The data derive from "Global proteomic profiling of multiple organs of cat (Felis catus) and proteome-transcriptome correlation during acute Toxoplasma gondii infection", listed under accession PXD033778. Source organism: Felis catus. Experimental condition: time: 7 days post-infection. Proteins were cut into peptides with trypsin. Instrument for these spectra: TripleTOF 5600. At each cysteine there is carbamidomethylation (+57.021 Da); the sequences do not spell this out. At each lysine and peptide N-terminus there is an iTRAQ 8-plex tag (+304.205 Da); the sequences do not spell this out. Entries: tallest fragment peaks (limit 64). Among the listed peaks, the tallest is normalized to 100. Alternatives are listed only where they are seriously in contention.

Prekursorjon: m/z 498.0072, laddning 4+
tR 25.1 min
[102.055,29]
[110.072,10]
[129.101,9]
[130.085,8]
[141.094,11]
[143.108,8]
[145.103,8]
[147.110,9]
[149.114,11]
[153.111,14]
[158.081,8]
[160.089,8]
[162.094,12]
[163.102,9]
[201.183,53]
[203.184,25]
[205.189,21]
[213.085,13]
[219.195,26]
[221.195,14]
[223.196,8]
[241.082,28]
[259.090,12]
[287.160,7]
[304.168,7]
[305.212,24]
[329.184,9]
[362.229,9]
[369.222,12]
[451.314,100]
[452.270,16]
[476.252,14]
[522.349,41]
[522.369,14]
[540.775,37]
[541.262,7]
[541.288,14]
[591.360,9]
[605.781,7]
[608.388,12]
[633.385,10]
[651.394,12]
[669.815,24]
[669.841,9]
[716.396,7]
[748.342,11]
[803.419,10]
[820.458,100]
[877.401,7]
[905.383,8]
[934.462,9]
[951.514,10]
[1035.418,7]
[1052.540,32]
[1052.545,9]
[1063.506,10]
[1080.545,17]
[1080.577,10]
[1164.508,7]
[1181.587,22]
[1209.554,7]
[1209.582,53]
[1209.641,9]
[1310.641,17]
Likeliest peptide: FRPDMEEEEAK [almost certain]
Modified residues: only the fixed ones
Theoretical neutral mass: 1988.0135 Da
Bond coverage: 8 of 10
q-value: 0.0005
Species: Felis catus
Precursor neutral mass: 1988.000 Da
Residues the ladder does not order: F1-R2, P3-D4
Peak annotations:
[102.055,29] [E immonium]
[110.072,10] [unknown]
[129.101,9] [unknown]
[130.085,8] [unknown]
[141.094,11] [unknown]
[143.108,8] [unknown]
[145.103,8] [unknown]
[147.110,9] [unknown]
[149.114,11] [unknown]
[153.111,14] [unknown]
[158.081,8] [unknown]
[160.089,8] [unknown]
[162.094,12] [unknown]
[163.102,9] [unknown]
[201.183,53] [unknown]
[203.184,25] [unknown]
[205.189,21] [unknown]
[213.085,13] [int. PD]
[219.195,26] [unknown]
[221.195,14] [unknown]
[223.196,8] [unknown]
[241.082,28] [int. EE-H2O]
[259.090,12] [int. EE]
[287.160,7] [unknown]
[304.168,7] [unknown]
[305.212,24] [tag ion]
[329.184,9] [unknown]
[362.229,9] [unknown]
[369.222,12] [unknown]
[451.314,100] [y1]
[452.270,16] [unknown]
[476.252,14] [b5²⁺]
[522.349,41] [y2]
[522.369,14] [unknown]
[540.775,37] [b6²⁺]
[541.262,7] [unknown]
[541.288,14] [unknown]
[591.360,9] [b2-NH3]
[605.781,7] [unknown]
[608.388,12] [b2]
[633.385,10] [y3-H2O]
[651.394,12] [y3]
[669.815,24] [b8²⁺]
[669.841,9] [unknown]
[716.396,7] [unknown]
[748.342,11] [unknown]
[803.419,10] [unknown]
[820.458,100] [b4]
[877.401,7] [unknown]
[905.383,8] [unknown]
[934.462,9] [b5-NH3]
[951.514,10] [b5]
[1035.418,7] [unknown]
[1052.540,32] [unknown]
[1052.545,9] [a6]
[1063.506,10] [b6-NH3]
[1080.545,17] [b6]
[1080.577,10] [unknown]
[1164.508,7] [unknown]
[1181.587,22] [a7]
[1209.554,7] [unknown]
[1209.582,53] [b7]
[1209.641,9] [unknown]
[1310.641,17] [unknown]